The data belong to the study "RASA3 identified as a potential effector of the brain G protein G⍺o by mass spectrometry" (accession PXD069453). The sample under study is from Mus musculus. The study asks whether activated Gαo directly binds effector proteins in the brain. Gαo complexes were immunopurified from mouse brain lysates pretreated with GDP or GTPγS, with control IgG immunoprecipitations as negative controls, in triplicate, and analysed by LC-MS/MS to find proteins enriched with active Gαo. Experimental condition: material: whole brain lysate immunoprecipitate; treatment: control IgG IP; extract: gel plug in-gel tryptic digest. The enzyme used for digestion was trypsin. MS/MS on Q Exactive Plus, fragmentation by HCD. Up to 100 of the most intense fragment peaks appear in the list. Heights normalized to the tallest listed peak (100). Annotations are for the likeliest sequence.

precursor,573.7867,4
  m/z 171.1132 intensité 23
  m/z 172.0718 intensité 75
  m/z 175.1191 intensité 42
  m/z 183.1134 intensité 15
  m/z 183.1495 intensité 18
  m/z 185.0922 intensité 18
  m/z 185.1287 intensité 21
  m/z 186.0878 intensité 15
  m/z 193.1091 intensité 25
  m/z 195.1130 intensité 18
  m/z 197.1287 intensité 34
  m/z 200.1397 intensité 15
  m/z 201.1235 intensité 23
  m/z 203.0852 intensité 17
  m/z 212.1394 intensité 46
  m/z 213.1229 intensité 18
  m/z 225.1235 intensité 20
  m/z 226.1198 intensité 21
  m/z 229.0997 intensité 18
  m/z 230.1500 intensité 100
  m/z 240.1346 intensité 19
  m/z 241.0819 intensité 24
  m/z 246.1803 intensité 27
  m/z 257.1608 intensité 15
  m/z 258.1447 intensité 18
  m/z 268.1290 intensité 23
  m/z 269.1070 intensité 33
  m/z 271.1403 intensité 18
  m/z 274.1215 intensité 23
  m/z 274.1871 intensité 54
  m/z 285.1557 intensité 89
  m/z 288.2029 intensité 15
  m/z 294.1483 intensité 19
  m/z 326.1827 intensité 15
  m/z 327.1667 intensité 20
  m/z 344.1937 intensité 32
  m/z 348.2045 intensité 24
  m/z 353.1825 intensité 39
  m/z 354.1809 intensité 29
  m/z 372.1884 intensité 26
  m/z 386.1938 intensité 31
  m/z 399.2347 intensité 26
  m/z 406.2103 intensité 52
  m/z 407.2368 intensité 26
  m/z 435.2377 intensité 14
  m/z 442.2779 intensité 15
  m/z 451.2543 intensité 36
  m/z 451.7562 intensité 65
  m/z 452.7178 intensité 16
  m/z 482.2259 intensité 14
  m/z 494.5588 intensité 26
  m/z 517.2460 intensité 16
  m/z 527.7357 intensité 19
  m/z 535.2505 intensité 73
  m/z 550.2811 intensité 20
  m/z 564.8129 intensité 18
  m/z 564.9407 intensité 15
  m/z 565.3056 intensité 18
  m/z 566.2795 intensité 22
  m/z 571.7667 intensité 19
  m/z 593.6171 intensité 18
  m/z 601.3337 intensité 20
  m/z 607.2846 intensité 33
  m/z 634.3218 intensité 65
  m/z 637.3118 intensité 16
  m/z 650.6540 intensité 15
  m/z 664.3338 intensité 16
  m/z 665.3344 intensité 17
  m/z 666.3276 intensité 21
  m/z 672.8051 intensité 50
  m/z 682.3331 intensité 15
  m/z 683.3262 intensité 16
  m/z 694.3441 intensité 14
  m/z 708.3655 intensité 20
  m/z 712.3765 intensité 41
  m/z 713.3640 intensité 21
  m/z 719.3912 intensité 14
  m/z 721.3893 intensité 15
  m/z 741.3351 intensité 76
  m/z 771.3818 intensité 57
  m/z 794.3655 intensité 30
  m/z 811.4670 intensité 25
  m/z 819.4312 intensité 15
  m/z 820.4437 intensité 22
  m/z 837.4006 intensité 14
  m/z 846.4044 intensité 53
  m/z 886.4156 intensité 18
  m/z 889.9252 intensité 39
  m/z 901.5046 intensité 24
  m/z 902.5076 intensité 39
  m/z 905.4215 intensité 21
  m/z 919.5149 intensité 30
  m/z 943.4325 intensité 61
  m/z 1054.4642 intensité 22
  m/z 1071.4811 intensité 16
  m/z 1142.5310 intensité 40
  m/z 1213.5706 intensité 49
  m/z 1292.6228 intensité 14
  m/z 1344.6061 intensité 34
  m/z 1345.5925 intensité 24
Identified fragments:
y2: 246.18
y3: 406.21
y4: 535.25
y4^2+: 268.13
y5: 634.32
y6: 771.38
y6^2+: 386.19
y7: 886.42
y8: 943.43
y9: 1071.48
y10: 1142.53
y10^2+: 571.77
y11: 1213.57
y11^2+: 607.28
y12: 1344.61
y12^2+: 672.81
y13^2+: 741.34
y13^3+: 494.56
y15^2+: 846.40
y16^2+: 889.93
y16^3+: 593.62
b2: 230.15
b3: 344.19
b6: 601.33
b8: 811.47
y4-H2O: 517.25
y9-NH3: 1054.46
y9-NH3^2+: 527.74
y15-H2O^2+: 837.40
b2-H2O: 212.14
b2-NH3: 213.12
b3-H2O: 326.18
b3-NH3: 327.17
int(GL): 171.11
int(NG): 172.07
int(LS-H2O): 183.11
int(SP): 185.09
int(QG): 186.09
int(LS): 201.12
int(MA): 203.09
int(GLS-H2O): 240.13
int(GLS): 258.14
int(HM): 269.11
int(AAQ): 271.14
int(MAA): 274.12
int(NGL): 285.16
int(PLH): 348.20
int(NGLS): 372.19
int(SPLH): 435.24
int(PLHMA): 550.28
Candidate peptides:
1. TKNGLSPLHMAAQGDHVEC[Carbamidomethyl]VK: very high
Elemental formula: C96H158N30O31S2 | Theoretical neutral mass: 2291.1151 Da | Precursor error: +1.1 ppm | Share of listed intensity explained: 59% | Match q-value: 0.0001 | Source protein: Ankyrin-2 (Ank2, Q8C8R3) | Residues: 329-349 | Species: Mus musculus | Measured neutral mass: 2291.118 Da | Order not fixed by the main ion series: T1-K2, G4-L5, P7-L8, V20-K21